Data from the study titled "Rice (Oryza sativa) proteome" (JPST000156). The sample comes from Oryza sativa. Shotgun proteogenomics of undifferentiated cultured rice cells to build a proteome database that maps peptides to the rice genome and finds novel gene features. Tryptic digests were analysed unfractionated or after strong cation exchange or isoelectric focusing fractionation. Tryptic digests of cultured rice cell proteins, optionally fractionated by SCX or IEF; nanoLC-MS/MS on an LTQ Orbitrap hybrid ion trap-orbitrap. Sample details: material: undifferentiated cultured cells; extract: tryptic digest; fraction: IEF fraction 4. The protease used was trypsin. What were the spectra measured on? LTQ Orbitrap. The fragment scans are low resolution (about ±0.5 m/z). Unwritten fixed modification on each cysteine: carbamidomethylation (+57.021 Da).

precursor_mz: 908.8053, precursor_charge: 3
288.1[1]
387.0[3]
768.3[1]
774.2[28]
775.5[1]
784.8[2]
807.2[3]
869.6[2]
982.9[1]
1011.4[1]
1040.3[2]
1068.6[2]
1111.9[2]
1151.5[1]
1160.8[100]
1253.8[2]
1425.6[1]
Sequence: FASVPSGGGGGIAVAAPTAAGGGAAPAEEAKK
Est. probability: 90%
Modifications: none; Calculated monoisotopic mass: 2723.3879 Da; Mass error: +2.3 ppm; Explained intensity: 88%; Precursor neutral mass: 2723.394 Da
Ion assignments:
774.2  y(28)+++
807.2  y(29)+++
869.6  y(20)++
1160.8  y(28)++
1253.8  y(30)++